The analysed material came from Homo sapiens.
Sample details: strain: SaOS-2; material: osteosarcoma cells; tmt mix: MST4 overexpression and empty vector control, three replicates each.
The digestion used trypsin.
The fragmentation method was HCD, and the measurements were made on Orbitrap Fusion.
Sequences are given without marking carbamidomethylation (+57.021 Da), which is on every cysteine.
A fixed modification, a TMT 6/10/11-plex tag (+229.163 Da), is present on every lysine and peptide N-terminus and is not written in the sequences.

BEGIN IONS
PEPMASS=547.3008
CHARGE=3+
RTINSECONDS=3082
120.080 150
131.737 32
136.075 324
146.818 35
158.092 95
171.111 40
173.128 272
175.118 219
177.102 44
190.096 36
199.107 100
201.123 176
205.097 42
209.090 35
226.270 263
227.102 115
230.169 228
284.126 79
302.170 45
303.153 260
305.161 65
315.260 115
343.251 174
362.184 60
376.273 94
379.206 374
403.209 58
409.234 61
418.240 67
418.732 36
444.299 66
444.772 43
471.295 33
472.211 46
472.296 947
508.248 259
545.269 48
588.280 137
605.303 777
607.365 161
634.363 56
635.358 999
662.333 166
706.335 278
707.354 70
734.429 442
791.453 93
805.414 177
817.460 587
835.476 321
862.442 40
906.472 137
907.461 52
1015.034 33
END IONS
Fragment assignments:
- y1+ +R, 175.118
- y3+ +GF, 379.206
- y4+ +E, 508.248
- y5+ +P, 605.303
- y5++, 303.153
- y6+ +T, 706.335
- y7+ +V, 805.414
- y7++, 403.209
- y8+ +T, 906.472
- b1+ +I, 343.251
- b2+ +E, 472.296
- b3+ +Y, 635.358
- b4+ +V, 734.429
- b5+ +T, 835.476
- y1-NH3+, 158.092
- y2-NH3+, 305.161
- y3-NH3+, 362.184
- y5-NH3+, 588.280
- b5-H2O+, 817.460
- a1+, 315.260
- a2+, 444.299
- a3+, 607.365
- TP-CO internal, 171.111
- VT-CO internal, 173.128
- GF-CO internal, 177.102
- TP internal, 199.107
- VT internal, 201.123
- GF internal, 205.097
- PE-H2O internal, 209.090
- PE internal, 227.102
- TVT internal, 302.170
- imm(F), 120.080
- imm(Y), 136.075
- cleaved tag, 230.169
Match: IEYVTVTPEGFR [confident, 99%]
Mods: only the fixed ones
Molecular formula: C73[13C]4H119N16[15N]O22
Error: -0.9 ppm
Explained intensity: 86%
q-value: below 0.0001
Protein match: Transcription elongation factor SPT6 (SUPT6H, Q7KZ85)
Protein's organism: Homo sapiens
Neutral mass: 1638.881 Da
Stretches of unproven order: G10-F11